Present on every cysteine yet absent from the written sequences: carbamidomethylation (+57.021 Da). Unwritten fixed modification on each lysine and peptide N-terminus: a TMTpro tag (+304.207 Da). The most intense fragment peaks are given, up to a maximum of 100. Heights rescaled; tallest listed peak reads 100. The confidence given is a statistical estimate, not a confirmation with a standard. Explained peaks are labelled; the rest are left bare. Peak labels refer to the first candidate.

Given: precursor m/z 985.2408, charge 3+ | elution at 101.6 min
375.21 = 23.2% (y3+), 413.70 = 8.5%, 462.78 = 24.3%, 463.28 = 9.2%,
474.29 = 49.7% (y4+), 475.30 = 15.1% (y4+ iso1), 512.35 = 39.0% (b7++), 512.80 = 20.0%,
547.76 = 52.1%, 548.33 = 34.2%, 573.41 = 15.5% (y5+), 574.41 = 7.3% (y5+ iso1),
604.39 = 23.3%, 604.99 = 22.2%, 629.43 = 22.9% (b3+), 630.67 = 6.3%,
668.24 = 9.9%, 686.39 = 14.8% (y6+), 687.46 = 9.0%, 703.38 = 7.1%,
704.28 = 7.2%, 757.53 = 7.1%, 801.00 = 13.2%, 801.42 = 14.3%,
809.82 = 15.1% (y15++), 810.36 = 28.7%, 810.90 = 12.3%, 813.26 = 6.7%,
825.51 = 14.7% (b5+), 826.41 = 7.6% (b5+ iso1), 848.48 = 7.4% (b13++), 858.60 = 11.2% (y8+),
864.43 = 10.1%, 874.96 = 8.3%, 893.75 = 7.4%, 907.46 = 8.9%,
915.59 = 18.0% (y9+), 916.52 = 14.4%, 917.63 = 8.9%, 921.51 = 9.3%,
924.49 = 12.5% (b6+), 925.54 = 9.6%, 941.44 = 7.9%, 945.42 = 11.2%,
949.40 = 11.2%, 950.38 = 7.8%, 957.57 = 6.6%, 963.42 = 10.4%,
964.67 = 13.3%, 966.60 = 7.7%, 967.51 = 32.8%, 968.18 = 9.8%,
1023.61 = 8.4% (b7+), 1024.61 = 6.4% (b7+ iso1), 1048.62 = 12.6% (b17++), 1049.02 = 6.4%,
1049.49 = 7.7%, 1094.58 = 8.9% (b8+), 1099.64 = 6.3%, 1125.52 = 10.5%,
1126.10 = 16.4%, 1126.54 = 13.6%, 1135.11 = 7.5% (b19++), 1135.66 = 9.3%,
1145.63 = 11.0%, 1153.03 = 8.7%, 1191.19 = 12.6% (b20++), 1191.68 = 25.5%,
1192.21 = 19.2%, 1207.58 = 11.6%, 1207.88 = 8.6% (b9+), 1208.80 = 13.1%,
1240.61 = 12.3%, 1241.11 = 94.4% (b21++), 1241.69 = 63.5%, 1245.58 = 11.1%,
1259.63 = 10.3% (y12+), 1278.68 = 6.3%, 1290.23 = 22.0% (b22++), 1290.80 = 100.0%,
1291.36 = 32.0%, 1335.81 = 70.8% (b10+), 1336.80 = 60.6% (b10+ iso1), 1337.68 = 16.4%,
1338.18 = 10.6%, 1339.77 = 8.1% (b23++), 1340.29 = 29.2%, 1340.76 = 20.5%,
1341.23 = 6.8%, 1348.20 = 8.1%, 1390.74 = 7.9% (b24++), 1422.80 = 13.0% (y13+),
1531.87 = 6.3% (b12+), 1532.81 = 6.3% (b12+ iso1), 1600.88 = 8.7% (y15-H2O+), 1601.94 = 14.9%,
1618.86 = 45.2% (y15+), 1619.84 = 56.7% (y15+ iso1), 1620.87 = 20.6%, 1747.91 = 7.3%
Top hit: NPLPVVVALQPVYDTQGTALVVVTR
Probability correct: 99%
Mods: only the fixed ones
Elemental formula: C129[13C]7H226N32[15N]2O38
Calculated monoisotopic mass: 2952.6973 Da
Mass error: +1.1 ppm
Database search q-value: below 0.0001
Protein match: MutT-like protein (KY5_1124c, A0A291Q3F6)
Location: 5-29
Neutral mass: 2952.701 Da
Order not fixed by the main ion series: N1-L3, P4-V5, P11-V12, D14-Q16, T18-A19

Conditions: Sampled organism(s): Streptomyces formicae. Sample conditions: material: whole-cell biomass; medium: SFM agar; time: 5 days growth. Digested with trypsin. Data were collected with CID fragmentation on Orbitrap Eclipse. Fragments were measured at unit resolution, so match them within 0.5 m/z.